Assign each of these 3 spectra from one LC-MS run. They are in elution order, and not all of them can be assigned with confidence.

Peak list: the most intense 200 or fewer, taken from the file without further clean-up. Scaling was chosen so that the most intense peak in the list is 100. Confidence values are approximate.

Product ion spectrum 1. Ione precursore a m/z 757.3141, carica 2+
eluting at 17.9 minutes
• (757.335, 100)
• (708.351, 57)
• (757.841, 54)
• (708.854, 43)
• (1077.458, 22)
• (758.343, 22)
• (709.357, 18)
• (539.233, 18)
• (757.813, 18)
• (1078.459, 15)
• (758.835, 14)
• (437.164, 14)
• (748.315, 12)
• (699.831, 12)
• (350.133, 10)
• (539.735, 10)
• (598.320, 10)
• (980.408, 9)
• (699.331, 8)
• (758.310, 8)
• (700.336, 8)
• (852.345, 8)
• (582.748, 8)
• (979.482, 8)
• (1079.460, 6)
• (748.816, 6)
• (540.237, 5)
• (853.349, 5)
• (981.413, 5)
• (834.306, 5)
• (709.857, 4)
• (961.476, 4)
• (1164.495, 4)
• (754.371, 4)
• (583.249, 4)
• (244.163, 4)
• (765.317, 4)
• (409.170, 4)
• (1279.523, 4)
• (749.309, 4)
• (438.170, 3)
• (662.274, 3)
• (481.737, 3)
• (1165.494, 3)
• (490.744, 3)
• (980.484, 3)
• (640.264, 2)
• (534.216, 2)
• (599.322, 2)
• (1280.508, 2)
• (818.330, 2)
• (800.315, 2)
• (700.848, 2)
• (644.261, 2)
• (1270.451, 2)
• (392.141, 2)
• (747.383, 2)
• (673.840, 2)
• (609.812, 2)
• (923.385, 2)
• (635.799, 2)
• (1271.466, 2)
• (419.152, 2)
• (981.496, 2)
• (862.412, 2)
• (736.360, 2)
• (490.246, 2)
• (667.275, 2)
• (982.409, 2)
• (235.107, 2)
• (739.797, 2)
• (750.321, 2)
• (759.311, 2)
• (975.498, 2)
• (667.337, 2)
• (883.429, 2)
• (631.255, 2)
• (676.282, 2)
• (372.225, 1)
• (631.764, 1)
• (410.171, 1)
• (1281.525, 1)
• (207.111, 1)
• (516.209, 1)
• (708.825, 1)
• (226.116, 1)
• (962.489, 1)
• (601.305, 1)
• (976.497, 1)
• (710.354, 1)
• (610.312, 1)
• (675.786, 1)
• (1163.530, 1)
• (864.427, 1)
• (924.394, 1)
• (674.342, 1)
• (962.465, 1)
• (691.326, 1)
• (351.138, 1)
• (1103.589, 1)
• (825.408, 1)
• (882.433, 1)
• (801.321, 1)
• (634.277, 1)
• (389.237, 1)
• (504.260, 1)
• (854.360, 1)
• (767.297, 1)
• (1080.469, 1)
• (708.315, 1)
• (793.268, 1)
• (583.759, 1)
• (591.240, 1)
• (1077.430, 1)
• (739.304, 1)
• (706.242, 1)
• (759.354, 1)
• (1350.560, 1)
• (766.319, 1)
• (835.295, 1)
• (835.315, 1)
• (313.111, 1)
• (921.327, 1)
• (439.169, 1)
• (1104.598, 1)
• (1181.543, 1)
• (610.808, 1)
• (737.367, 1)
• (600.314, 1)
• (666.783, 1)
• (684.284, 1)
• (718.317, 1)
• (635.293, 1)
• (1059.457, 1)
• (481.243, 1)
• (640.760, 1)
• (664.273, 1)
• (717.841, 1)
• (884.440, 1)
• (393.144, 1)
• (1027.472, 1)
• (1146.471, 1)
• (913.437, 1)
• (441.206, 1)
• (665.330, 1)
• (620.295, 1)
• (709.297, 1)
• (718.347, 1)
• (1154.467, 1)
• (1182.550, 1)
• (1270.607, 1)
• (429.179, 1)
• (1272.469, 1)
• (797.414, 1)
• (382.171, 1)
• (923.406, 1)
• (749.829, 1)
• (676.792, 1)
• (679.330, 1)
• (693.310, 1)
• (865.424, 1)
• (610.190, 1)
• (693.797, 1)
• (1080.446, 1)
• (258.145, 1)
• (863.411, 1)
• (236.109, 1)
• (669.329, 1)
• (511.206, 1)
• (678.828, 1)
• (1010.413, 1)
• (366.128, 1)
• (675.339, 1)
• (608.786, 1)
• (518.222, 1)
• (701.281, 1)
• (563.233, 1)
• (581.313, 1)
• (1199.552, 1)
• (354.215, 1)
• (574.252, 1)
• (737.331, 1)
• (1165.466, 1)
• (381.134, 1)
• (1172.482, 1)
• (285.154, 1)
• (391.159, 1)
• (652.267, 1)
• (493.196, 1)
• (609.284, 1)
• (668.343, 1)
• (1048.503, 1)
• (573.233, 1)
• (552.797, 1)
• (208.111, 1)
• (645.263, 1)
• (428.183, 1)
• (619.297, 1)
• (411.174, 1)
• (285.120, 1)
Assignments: 244.16 y2; 372.23 y3; 598.32 y5; 765.32 y6; 852.35 y7; 923.39 y8; 980.41 y9; 1077.46 y10; 539.23 y10^2; 1164.50 y11; 582.75 y11^2; 1279.52 y12; 640.26 y12^2; 1350.56 y13; 675.79 y13^2; 235.11 b2; 350.13 b3; 437.16 b4; 534.22 b5; 591.24 b6; 662.27 b7; 1270.45 b12; 354.22 y3-18; 667.34 y6-98; 754.37 y7-98; 825.41 y8-98; 882.43 y9-98; 979.48 y10-98; 1059.46 y10-18; 490.25 y10-98^2; 1146.47 y11-18; 1181.54 y12-98; 631.26 y12-18^2; 666.78 y13-18^2; 667.28 y13-17^2; 419.15 b4-18; 516.21 b5-18; 573.23 b6-18; 644.26 b7-18; 818.33 b9-98; 1172.48 b12-98; 207.11 a2; 409.17 a4; 708.32 parent-98^2; 748.32 parent-18^2; 236.11 b2 M+1; 351.14 b3 M+1; 410.17 a4 M+1; 411.17 a4 M+2; 438.17 b4 M+1; 439.17 b4 M+2; 539.74 y10^2 M+1; 540.24 y10^2 M+2; 583.25 y11^2 M+1; 599.32 y5 M+1; 640.76 y12^2 M+1; 645.26 b7-18 M+1; 668.34 y6-98 M+1; 676.28 y13^2 M+1; 748.82 parent-18^2 M+1; 766.32 y6 M+1; 853.35 y7 M+1; 854.36 y7 M+2; 924.39 y8 M+1; 980.48 y10-98 M+1; 981.41 y9 M+1; 981.50 y10-98 M+2; 982.41 y9 M+2; 1078.46 y10 M+1; 1079.46 y10 M+2; 1080.47 y10 M+3; 1165.49 y11 M+1; 1182.55 y12-98 M+1
First choice: YADSPGASS[+79.9663]PEQPK
Match confidence: confident, 99%
Formula: C61H93N16O27P
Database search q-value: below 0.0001
Taxon: Homo sapiens
Stretches of unproven order: P10-E11, P13-K14

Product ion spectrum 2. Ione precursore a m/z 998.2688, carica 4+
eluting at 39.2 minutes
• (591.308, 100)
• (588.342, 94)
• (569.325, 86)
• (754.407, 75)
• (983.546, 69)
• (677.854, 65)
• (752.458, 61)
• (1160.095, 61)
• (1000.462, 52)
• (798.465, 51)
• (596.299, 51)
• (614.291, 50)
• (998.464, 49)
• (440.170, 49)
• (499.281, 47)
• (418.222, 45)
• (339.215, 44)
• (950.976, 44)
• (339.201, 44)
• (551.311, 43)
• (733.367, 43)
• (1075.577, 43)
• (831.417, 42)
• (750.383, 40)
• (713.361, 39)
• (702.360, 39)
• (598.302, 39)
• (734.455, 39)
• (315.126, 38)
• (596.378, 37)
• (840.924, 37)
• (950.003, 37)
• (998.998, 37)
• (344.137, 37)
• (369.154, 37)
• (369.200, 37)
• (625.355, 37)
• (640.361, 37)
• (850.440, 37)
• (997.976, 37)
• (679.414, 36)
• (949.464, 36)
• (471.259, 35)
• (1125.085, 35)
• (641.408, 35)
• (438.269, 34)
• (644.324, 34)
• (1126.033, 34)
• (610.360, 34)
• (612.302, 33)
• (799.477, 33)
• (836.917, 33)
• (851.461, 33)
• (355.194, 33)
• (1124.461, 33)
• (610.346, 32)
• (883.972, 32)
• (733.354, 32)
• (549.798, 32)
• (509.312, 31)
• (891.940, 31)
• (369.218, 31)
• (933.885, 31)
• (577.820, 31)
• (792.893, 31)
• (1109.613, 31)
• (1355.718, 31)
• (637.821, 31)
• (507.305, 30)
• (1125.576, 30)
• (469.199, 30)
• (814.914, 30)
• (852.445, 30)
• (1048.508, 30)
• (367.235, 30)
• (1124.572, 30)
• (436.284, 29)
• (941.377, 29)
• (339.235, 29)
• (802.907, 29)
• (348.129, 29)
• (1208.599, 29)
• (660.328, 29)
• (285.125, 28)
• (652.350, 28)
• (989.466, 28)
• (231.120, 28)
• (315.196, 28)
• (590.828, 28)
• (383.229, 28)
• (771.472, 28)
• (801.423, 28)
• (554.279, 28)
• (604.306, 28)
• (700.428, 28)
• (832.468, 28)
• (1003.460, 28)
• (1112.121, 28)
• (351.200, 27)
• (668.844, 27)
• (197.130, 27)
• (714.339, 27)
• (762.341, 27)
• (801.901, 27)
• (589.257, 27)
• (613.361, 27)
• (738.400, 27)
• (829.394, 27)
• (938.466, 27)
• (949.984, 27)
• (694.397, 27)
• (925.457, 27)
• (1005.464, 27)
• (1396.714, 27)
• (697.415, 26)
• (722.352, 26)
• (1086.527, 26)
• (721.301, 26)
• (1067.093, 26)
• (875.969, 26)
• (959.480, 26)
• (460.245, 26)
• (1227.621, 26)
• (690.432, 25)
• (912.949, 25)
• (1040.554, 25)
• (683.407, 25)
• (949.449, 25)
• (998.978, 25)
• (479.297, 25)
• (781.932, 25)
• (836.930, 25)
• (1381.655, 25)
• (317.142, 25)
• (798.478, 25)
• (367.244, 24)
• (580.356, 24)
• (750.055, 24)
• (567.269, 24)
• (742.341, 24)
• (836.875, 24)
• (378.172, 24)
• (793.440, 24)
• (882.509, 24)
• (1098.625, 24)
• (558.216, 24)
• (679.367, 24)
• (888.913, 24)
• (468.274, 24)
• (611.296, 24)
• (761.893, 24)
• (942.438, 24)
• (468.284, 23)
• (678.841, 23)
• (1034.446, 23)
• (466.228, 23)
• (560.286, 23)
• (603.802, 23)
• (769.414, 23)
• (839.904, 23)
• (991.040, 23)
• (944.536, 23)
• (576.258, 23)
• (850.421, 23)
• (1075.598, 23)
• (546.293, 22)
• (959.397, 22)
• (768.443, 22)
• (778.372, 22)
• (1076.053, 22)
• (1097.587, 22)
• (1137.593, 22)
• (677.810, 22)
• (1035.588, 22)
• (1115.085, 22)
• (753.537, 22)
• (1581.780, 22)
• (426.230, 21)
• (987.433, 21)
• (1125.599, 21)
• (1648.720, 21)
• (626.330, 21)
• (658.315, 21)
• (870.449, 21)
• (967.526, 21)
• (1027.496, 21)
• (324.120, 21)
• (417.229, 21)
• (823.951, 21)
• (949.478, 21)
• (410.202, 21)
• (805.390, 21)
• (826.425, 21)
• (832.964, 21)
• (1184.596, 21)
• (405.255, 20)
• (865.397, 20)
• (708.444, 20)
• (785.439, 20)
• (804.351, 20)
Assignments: 652.35 y5; 850.44 y7; 604.31 y11^2; 1381.66 y13; 1581.78 y15; 560.29 y16^3; 1075.58 y21^2; 1396.71 y28^2; 697.42 b7; 798.47 b8; 983.55 b10; 1097.59 b11; 801.42 b16^2; 836.92 b17^2; 752.46 y7-98; 1109.61 y11-98; 831.42 y16-17^2; 1115.09 y22-18^2; 679.41 b7-18; 590.83 b12-18^2; 591.31 b12-17^2; 677.85 b14-18^2; 792.89 b16-17^2
First choice: TKPLASVTNANTSSTQAAPVAVTTPTVSSGQATPTS[+79.9663]PIKK
Match confidence: tentative, 40%

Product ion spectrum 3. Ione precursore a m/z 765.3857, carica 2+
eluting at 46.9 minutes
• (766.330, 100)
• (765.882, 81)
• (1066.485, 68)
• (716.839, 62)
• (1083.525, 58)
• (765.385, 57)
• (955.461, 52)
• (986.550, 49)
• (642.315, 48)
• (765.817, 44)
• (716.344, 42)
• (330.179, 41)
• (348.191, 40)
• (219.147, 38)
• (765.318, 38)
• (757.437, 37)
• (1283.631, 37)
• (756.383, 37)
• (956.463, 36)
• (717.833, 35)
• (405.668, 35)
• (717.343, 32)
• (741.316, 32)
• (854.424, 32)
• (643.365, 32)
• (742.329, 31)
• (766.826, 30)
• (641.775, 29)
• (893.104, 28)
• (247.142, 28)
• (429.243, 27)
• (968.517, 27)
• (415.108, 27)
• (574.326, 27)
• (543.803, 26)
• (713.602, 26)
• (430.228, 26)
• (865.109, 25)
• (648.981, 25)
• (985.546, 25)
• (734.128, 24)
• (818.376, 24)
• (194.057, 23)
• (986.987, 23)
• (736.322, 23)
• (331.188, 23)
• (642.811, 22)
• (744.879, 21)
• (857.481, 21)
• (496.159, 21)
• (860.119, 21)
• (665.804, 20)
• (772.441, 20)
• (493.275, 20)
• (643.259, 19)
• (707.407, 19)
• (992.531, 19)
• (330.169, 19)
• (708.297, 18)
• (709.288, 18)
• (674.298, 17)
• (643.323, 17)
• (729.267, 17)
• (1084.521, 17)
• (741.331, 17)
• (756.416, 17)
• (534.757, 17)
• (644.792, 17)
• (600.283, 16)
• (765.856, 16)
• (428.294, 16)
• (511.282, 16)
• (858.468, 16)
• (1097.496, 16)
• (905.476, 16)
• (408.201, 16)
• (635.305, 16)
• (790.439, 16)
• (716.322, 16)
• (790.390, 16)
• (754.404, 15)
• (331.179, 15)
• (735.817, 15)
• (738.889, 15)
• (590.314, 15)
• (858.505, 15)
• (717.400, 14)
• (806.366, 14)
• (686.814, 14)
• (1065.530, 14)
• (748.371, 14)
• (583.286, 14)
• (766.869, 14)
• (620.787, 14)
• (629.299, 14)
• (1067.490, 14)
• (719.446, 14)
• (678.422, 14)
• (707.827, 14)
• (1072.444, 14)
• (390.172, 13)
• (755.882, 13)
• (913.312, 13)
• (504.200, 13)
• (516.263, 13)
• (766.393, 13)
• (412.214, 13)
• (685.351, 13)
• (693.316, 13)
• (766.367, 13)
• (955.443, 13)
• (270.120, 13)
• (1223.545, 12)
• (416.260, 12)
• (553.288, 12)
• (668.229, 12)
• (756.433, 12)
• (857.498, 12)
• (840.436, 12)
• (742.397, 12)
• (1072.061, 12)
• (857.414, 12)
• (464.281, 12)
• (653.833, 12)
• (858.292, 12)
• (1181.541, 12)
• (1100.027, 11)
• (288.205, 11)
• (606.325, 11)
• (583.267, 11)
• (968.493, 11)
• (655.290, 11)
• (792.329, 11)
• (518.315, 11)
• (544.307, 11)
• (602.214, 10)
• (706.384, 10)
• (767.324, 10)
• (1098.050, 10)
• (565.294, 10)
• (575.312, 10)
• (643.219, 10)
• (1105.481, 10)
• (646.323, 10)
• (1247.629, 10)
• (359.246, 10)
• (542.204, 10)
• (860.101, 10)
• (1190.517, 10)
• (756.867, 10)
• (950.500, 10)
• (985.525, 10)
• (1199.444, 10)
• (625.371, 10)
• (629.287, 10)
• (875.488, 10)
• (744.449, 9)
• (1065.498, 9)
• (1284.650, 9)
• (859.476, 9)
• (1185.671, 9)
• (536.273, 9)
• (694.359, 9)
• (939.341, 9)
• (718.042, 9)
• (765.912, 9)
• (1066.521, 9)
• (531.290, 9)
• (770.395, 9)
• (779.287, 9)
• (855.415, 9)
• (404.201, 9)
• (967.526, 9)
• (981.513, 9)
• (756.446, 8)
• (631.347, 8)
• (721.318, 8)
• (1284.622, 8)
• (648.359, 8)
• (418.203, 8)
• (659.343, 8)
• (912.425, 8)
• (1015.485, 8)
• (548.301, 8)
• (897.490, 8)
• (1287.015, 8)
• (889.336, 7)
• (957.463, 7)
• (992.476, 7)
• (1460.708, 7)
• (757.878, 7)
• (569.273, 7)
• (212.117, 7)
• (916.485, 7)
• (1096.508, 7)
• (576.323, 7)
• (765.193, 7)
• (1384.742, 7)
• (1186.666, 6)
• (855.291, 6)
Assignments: 288.21 y2; 359.25 y3; 416.26 y4; 574.33 y6; 741.33 y7; 854.42 y8; 955.46 y9; 1083.53 y10; 1283.63 y12; 642.32 y12^2; 247.14 b2; 348.19 b3; 575.31 b5; 643.37 y7-98; 756.43 y8-98; 857.48 y9-98; 985.55 y10-98; 1065.53 y10-18; 1066.49 y10-17; 493.28 y10-98^2; 583.29 y11-17^2; 1185.67 y12-98; 330.18 b3-18; 429.24 b4-18; 659.34 b6-17; 858.47 b8-98; 1096.51 b10-18; 1097.50 b10-17; 219.15 a2; 756.38 parent-18^2; 756.87 parent-17^2; 765.39 parent^2; 430.23 TVQT internal; 331.18 b3-18 M+1; 642.81 y12^2 M+1; 765.88 parent^2 M+1; 859.48 b8-98 M+1; 956.46 y9 M+1; 957.46 y9 M+2; 1067.49 y10-17 M+1; 1084.52 y10 M+1; 1186.67 y12-98 M+1
First choice: FVTVQTIS[+79.9663]GTGALR
Match confidence: fairly confident, 95%
Formula: C64H109N18O23P
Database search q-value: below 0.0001
Taxon: Homo sapiens
Stretches of unproven order: F1-V2, G9-T10, L13-R14

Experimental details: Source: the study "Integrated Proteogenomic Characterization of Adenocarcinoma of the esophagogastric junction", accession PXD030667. Organism: Homo sapiens. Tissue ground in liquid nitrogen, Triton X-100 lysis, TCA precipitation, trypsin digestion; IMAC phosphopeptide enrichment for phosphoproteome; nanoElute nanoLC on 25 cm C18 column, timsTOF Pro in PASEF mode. Enzyme used for proteolysis: trypsin.